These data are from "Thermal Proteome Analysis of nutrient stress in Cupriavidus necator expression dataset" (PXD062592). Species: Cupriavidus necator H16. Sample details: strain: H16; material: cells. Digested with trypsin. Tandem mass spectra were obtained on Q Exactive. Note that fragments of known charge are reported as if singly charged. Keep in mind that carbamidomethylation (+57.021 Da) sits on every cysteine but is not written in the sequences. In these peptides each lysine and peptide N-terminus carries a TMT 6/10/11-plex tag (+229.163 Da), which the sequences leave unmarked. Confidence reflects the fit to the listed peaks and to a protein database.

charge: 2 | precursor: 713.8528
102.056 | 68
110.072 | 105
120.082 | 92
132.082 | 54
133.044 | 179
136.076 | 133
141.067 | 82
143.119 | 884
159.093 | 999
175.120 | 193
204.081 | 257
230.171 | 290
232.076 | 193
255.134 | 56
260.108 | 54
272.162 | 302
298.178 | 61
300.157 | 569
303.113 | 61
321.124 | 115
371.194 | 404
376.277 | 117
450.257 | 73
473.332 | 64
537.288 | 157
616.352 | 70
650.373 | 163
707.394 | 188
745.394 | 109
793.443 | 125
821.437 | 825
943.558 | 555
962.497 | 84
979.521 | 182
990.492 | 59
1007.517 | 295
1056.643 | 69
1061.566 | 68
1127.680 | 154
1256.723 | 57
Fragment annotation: 133.04 -> Imm-C(cam); 136.08 -> Imm-Y; 159.09 -> Imm-W; 230.17 -> whole tag; 303.11 -> y3-H2O; 321.12 -> y3; 450.26 -> b2; 537.29 -> b3; 650.37 -> b4; 707.39 -> b5; 793.44 -> a6; 821.44 -> b6; 979.52 -> a7; 990.49 -> b7-NH3; 1007.52 -> b7
Top hit: GYSLGNWVCAA [almost certain]
Calculated mass: 1425.6914 Da | Precursor mass error: -0.2 ppm | Matched intensity: 45% | Cleavages seen: 7 of 10 | Source protein: Lysozyme C (LYZ, P00698) | Position in protein: 40-50 | Species: Gallus gallus | Precursor neutral mass: 1425.691 Da | Specificity: one end was not made by the enzyme | Order taken from the database: G1-Y2, C9-A11